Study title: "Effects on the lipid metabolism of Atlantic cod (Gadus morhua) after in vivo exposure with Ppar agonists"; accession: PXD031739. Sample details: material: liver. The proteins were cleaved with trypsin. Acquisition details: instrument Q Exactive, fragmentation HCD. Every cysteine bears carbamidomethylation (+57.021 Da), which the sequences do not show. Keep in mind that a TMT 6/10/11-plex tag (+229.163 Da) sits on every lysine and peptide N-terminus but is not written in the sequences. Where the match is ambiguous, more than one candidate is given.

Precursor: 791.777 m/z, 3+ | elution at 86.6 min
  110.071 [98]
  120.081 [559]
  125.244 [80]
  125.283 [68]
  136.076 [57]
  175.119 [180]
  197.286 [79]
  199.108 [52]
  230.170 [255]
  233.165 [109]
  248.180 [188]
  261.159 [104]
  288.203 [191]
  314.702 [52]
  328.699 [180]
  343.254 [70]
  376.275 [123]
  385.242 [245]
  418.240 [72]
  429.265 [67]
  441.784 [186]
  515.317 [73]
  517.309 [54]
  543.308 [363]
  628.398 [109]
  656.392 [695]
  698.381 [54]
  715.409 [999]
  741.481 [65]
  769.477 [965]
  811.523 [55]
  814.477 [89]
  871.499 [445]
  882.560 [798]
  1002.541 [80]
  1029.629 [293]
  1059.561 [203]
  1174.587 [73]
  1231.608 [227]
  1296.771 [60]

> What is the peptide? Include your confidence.
* AQNLILFLGDGMGVPTVTAAR [0.99]

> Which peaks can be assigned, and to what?
immonium F 120.081, y1 175.119, PT internal 199.108, cleaved tag 230.170, LF-28 internal 233.165, LF internal 261.159, y4 418.240, b2 429.265, a3 515.317, y5 517.309, b3 543.308, a4 628.398, b4 656.392, y7-17 698.381, y7 715.409, a5 741.481, b5 769.477, y8 814.477, y9 871.499, b6 882.560, y10 1002.541, b7 1029.629, y11 1059.561, y12 1174.587, y13 1231.608

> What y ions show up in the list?
y1, y4, y5, y7, y8, y9, y10, y11, y12 and y13.

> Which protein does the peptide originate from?
Alkaline phosphatase (P83456), residues 35 to 55; it is shared, with other genes numbering 1.